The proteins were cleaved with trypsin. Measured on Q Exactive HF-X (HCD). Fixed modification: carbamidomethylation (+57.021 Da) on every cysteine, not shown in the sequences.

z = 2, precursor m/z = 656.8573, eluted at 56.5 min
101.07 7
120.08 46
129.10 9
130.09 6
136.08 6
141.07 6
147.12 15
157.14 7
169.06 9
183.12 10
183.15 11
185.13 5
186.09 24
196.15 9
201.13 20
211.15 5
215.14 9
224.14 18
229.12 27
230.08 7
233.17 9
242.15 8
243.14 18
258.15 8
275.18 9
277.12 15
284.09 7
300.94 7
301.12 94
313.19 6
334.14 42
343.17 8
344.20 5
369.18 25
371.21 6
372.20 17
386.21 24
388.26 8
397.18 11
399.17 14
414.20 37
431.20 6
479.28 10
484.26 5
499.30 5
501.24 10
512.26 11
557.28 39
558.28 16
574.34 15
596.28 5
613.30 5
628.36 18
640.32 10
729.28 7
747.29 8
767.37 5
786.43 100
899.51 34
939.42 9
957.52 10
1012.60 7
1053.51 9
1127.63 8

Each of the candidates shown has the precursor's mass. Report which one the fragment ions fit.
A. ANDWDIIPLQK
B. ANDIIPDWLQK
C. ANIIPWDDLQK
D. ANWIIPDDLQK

B = ANDIIPDWLQK. Ion types: b and y; matched: 7 for A, 11 for B, 5 for C and 5 for D.

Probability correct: 99%
Explained peaks: y6 (786.43); b3 (301.12); b4 (414.20); y7 (899.51); a4 (386.21); b2 (186.09); y1 (147.12); y4 (574.34); PDW internal (399.17); IPDW internal (512.26); b4-NH3 (397.18); PDWLQ internal (640.32); y1-H2O (129.10); b2-NH3 (169.06); y2 (275.18); y9 (1127.63); y3 (388.26); NDI internal (343.17); y2-NH3 (258.15); b3-NH3 (284.09); imm(Q) (101.07); y8 (1012.60); y1-NH3 (130.09)